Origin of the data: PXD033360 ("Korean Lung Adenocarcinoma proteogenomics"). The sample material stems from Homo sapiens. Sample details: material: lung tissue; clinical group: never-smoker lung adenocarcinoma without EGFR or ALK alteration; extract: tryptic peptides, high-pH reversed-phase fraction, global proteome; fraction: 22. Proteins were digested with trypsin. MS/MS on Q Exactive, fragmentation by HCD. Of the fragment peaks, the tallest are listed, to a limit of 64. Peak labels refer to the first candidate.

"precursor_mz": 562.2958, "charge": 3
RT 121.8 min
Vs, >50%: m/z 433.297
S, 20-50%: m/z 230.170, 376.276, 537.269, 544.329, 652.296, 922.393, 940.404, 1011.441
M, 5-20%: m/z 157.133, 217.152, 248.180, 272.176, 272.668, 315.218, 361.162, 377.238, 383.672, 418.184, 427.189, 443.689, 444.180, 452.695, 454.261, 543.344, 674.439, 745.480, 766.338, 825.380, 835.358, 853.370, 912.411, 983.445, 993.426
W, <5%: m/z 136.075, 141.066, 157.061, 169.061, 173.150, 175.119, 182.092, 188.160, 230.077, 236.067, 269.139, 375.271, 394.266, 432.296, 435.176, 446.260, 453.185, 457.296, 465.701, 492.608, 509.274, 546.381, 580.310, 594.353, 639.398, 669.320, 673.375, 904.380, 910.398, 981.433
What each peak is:
- 376.276: y1
- 433.297: y2
- 217.152: y2++
- 674.439: y4
- 745.480: y5
- 377.238: b1
- 537.269: b2
- 652.296: b3
- 766.338: b4
- 853.370: b5
- 940.404: b6
- 1011.441: b7
- 543.344: y3-H2O
- 544.329: y3-NH3
- 272.668: y3-NH3++
- 835.358: b5-H2O
- 922.393: b6-H2O
- 993.426: b7-H2O
- 509.274: a2
- 825.380: a5
- 912.411: a6
- 983.445: a7
- 230.077: int(DN)
- 230.170: tag ion
Candidates, best first:
- (+229.16)-FC(+57.02)DNSSAIQGK(+229.16) | 99%
PTMs: a TMT 6/10/11-plex tag on the N-terminus, carbamidomethylation on C2 and a TMT 6/10/11-plex tag on K11; Chemical formula: C66[13C]8H119N17[15N]2O23S; Calculated monoisotopic mass: 1683.8656 Da; Error: -0.0 ppm; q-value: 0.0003; Protein: Phosphoribosylformylglycinamidine synthase (PFAS, O15067); Species: Homo sapiens; Observed mass: 1683.866 Da; Order not fixed by the main ion series: I8-Q9